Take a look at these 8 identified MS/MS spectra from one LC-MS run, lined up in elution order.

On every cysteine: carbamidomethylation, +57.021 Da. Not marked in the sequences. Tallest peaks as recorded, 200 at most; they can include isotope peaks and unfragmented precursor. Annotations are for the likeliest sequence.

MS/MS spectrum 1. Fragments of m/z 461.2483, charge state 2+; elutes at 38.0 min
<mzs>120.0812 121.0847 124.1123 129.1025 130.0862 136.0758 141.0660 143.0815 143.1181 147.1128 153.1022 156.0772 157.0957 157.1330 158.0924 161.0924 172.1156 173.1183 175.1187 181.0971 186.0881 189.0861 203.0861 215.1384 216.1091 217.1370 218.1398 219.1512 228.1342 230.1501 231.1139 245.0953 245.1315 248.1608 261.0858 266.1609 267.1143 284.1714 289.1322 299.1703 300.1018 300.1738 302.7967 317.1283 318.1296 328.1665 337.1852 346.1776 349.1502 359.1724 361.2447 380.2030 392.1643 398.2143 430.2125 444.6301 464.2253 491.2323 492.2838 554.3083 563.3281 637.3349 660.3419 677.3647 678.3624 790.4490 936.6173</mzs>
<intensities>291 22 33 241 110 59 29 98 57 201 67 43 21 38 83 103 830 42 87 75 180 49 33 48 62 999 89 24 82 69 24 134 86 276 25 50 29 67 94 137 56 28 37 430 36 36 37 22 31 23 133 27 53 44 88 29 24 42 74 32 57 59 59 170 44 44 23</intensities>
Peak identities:
* 129.10 = y1-H2O
* 130.09 = y1-NH3
* 147.11 = y1
* 217.14 = a2
* 218.14 = a2 M+1
* 230.15 = y2-H2O
* 245.13 = b2
* 248.16 = y2
* 299.17 = internal INA
* 300.17 = internal INA M+1
* 317.13 = internal NAM
* 318.13 = internal NAM M+1
* 328.17 = internal MIT-H2O
* 346.18 = internal MIT
* 359.17 = b3
* 361.24 = y3
* 430.21 = b4
* 492.28 = y4
* 563.33 = y5
* 660.34 = y6-NH3
* 677.36 = y6
* 678.36 = y6 M+1
* 790.45 = y7
Possible sequences: {"MINAMITK": "firm"}
PTMs: none
Intensity explained: 51%
Bond coverage: 7 of 7
Taxon: Proteus mirabilis

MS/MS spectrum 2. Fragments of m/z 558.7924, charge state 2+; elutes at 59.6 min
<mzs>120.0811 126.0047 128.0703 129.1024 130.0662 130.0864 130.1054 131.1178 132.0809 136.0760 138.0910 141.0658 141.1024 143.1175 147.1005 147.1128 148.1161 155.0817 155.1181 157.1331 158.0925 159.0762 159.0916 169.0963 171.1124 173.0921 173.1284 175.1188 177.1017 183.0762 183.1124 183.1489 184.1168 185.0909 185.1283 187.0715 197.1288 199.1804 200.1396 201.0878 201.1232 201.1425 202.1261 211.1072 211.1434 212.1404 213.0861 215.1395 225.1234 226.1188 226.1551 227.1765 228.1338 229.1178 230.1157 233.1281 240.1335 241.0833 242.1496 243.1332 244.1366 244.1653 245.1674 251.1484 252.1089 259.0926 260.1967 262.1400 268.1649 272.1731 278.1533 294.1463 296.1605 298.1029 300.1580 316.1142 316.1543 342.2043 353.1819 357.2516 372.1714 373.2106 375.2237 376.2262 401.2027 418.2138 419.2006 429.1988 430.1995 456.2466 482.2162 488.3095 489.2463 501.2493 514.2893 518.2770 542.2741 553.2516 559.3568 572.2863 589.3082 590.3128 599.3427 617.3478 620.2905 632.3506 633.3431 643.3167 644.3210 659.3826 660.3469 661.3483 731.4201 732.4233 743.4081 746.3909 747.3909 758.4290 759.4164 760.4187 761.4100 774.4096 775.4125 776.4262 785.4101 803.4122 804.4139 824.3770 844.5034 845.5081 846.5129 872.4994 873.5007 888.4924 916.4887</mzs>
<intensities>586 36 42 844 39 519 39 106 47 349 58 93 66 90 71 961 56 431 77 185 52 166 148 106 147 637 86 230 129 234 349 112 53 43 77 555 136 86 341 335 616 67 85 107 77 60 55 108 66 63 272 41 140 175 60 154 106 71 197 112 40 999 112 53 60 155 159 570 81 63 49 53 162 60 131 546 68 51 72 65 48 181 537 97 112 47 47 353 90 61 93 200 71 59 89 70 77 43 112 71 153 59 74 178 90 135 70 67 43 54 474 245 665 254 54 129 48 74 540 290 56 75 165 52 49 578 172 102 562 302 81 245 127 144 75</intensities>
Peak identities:
* 129.10 = y1-H2O
* 130.09 = y1-NH3
* 130.11 = y1-H2O M+1
* 147.11 = y1
* 148.12 = y1 M+1
* 173.09 = a2
* 183.08 = b2-H2O
* 201.09 = b2
* 242.15 = internal ALG
* 262.14 = y2
* 296.16 = b3-H2O
* 298.10 = internal GEE-H2O
* 300.16 = internal LGE
* 316.11 = internal GEE
* 342.20 = internal ILD
* 353.18 = b4-H2O
* 375.22 = y3
* 376.23 = y3 M+1
* 429.20 = internal LGEE
* 430.20 = internal LGEE M+1
* 482.22 = b5-H2O
* 488.31 = y4
* 599.34 = y5-H2O
* 617.35 = y5
* 746.39 = y6
* 747.39 = y6 M+1
* 785.41 = y7-H2O
* 803.41 = y7
* 804.41 = y7 M+1
* 916.49 = y8
Possible sequences: {"EALGEEILDK": "firm"}
PTMs: none
Intensity explained: 34%
Bond coverage: 8 of 9
Taxon: Proteus mirabilis
Probable co-eluting peptide: RDFVAAVLPK, charge 2, m/z 558.33; its peaks: y2 244.17, y3 357.25, b3 419.20, b5 589.31, b6 660.35, b7 759.42, b8 872.50

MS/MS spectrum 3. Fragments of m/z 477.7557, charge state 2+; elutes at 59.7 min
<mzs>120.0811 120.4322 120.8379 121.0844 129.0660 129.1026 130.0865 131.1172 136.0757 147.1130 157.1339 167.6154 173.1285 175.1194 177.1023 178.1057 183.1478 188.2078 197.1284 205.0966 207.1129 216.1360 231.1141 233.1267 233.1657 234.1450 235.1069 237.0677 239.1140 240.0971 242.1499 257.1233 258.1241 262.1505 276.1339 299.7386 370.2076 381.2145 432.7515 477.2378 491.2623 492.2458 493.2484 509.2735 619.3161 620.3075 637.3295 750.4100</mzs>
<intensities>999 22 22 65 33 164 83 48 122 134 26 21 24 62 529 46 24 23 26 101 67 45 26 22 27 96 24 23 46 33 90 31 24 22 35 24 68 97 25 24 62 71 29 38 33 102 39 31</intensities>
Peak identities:
* 120.08 = imm(F)
* 121.08 = imm(F) M+1
* 129.10 = y1-H2O
* 130.09 = y1-NH3
* 147.11 = y1
* 177.10 = a2
* 178.11 = a2 M+1
* 205.10 = b2
* 207.11 = internal FS-CO
* 216.14 = y2-H2O
* 234.15 = y2
* 235.11 = internal FS
* 242.15 = internal LQ
* 257.12 = internal QQ
* 276.13 = internal QF
* 370.21 = internal LQQ
* 381.21 = y3
* 491.26 = y4-H2O
* 492.25 = y4-NH3
* 493.25 = y4-NH3 M+1
* 509.27 = y4
* 619.32 = y5-H2O
* 620.31 = y5-NH3
* 637.33 = y5
* 750.41 = y6
Possible sequences: {"GFLQQFSK": "firm"}
PTMs: none
Intensity explained: 80%
Bond coverage: 6 of 7
Taxon: Proteus mirabilis

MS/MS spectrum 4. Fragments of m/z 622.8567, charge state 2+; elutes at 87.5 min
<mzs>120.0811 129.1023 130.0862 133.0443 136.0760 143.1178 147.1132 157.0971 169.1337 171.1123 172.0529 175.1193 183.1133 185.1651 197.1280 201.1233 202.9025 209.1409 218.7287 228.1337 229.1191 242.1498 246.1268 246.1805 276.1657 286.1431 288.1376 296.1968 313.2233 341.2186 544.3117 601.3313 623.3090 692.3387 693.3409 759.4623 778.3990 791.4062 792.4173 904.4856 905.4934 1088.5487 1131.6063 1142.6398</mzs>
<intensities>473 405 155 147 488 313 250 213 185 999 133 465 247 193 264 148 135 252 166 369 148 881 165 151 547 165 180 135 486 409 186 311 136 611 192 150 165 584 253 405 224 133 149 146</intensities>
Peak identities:
* 129.10 = internal VG-CO
* 143.12 = a2
* 157.10 = internal VG
* 171.11 = b2
* 175.12 = y1
* 201.12 = internal VE-CO
* 228.13 = internal GAV
* 229.12 = internal VE
* 242.15 = b3
* 276.17 = y2
* 288.14 = internal VGM
* 313.22 = a4
* 341.22 = b4
* 692.34 = y6
* 693.34 = y6 M+1
* 791.41 = y7
* 904.49 = y8
* 905.49 = y8 M+1
* 1131.61 = y11
Possible sequences: {"IGAVIVGMVETR": "firm"}
PTMs: none
Intensity explained: 60%
Bond coverage: 8 of 11
Taxon: Proteus mirabilis

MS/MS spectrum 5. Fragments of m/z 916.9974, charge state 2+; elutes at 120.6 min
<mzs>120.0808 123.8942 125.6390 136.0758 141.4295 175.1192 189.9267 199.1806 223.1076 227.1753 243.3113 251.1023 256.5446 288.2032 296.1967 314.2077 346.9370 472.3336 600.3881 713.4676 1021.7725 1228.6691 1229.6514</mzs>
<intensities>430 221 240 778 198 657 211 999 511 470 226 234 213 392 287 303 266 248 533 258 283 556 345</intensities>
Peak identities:
* 136.08 = imm(Y)
* 175.12 = y1
* 199.18 = a2
* 223.11 = internal SY-CO
* 227.18 = b2
* 251.10 = internal SY
* 288.20 = y2
* 296.20 = b3-H2O
* 314.21 = b3
* 600.39 = y5
* 713.47 = y6
* 1228.67 = y11
Possible sequences: {"LISYQGDNTQIQALIR": "firm"}
PTMs: none
Intensity explained: 67%
Bond coverage: 7 of 15
Taxon: Proteus mirabilis

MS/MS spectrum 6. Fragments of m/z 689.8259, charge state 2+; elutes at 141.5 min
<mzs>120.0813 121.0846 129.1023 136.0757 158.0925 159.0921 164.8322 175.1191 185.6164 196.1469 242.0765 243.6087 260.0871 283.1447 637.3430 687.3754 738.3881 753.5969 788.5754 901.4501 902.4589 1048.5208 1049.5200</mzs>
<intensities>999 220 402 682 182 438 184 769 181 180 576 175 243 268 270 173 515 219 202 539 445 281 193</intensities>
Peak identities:
* 120.08 = imm(F)
* 121.08 = imm(F) M+1
* 136.08 = imm(Y)
* 158.09 = y1-NH3
* 159.09 = imm(W)
* 175.12 = y1
* 242.08 = b3-H2O
* 260.09 = b3
* 637.34 = y4
* 738.39 = y5
* 901.45 = y6
* 902.46 = y6 M+1
* 1048.52 = y7
* 1049.52 = y7 M+1
Possible sequences: {"GDSAFYTWLYR": "firm"}
PTMs: none
Intensity explained: 76%
Bond coverage: 6 of 10
Taxon: Proteus mirabilis

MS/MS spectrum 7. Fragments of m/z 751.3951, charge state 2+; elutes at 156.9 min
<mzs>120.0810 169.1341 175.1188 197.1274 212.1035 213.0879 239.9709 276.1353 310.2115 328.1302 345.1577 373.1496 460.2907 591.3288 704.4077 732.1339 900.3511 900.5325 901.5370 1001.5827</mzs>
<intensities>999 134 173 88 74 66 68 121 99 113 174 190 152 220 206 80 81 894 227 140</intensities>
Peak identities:
* 120.08 = imm(F)
* 169.13 = internal PV-CO
* 175.12 = y1
* 197.13 = internal PV
* 276.14 = internal FQ
* 310.21 = internal PVI
* 345.16 = a3
* 373.15 = b3
* 460.29 = y4
* 591.33 = y5
* 704.41 = y6
* 900.53 = y8
* 901.54 = y8 M+1
* 1001.58 = y9
Possible sequences: {"(-17.03)-QNFQTPVIMLTAR": "firm"}
PTMs: cyclisation to pyroglutamate on the N-terminus
Intensity explained: 89%
Bond coverage: 7 of 12
Taxon: Proteus mirabilis

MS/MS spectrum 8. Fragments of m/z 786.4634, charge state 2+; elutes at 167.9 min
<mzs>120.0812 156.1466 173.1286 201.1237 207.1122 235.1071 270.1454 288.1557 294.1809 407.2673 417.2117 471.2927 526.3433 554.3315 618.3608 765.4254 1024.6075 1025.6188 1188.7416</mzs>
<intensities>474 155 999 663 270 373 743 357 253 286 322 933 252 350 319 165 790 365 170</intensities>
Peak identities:
* 120.08 = imm(F)
* 173.13 = a2
* 201.12 = b2
* 207.11 = internal SF-CO
* 235.11 = internal SF
* 270.15 = b3-H2O
* 288.16 = b3
* 294.18 = internal PPV
* 407.27 = internal IPPV
* 417.21 = b4-H2O
* 471.29 = y4
* 554.33 = internal PPVLF
* 618.36 = y5
Possible sequences: {"SISFIPPVLFPNLK": "good"}
PTMs: none
Intensity explained: 77%
Bond coverage: 4 of 13
Taxon: Proteus mirabilis

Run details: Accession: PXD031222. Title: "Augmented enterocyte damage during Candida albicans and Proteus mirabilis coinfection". Species in the dataset: Candida albicans and Proteus mirabilis HI4320. Sample details: strain: HI4320; medium: KBM cell culture medium; treatment: none (unconditioned medium); time: 5 h. Proteins were cut into peptides with trypsin. The data come from Q Exactive HF.